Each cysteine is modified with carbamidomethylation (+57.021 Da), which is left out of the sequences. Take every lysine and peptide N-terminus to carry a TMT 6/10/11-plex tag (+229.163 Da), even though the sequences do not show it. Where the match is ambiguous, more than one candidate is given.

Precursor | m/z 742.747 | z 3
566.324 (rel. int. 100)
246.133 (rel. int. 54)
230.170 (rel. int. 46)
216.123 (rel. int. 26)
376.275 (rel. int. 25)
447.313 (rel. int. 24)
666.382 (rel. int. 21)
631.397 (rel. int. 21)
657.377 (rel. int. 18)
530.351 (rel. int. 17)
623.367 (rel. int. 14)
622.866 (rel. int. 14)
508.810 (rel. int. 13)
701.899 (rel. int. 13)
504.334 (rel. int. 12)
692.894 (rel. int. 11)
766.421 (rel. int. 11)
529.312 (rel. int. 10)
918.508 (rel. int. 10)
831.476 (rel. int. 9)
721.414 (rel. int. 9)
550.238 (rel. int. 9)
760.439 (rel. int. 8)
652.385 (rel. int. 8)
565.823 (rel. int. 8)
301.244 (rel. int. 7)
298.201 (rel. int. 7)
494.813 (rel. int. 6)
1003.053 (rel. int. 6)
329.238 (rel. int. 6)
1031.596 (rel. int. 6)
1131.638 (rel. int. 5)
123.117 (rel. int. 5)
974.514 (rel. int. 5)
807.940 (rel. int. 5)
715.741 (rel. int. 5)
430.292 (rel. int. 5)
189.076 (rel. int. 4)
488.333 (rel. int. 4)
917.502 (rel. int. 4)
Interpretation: VKNSEDLSAETM(+15.99)AK
Conf.: 0.99
PTMs: oxidation on M12
Elemental formula: C86[13C]12H167N20[15N]3O32S
Calculated mass: 2225.2182 Da
Matched intensity: 70%
Backbone bonds with an ion: 9 of 13
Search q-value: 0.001
From protein: Protein phosphatase methylesterase 1 (Ppme1, Q8BVQ5)
Organism: Mus musculus
Observed mass: 2225.219 Da
Order not shown by the fragments: K2-E5, T11-M12
Peak labels:
376.275: y(1)
447.313: y(2)
329.238: b(1)
508.810: b(5)²⁺
1131.638: b(6)
566.324: b(6)²⁺
622.866: b(7)²⁺
666.382: b(8)²⁺
701.899: b(9)²⁺
766.421: b(10)²⁺
530.351: y(3)-CH4SO
631.397: y(4)-CH4SO
760.439: y(5)-CH4SO
831.476: y(6)-CH4SO
918.508: y(7)-CH4SO
1031.596: y(8)-CH4SO
657.377: b(8)-H2O²⁺
692.894: b(9)-H2O²⁺
807.940: b(11)-H2O²⁺
301.244: a(1)
721.414: parent-CH4SO³⁺
230.170: intact tag
623.367: b(7)²⁺ M+1

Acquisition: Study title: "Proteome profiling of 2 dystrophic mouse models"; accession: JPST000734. Origin (species): Mus musculus. Conditions of this sample: strain: C57BL/6 background; material: tibialis anterior muscle; health: mixed: healthy and Duchenne muscular dystrophy models; multiplexed genotypes: wild type, mdx, mdx52 (3 mice each); fraction: IEF fraction 64. The peptides come from proteins digested with trypsin. Acquisition details: instrument Q Exactive, fragmentation HCD.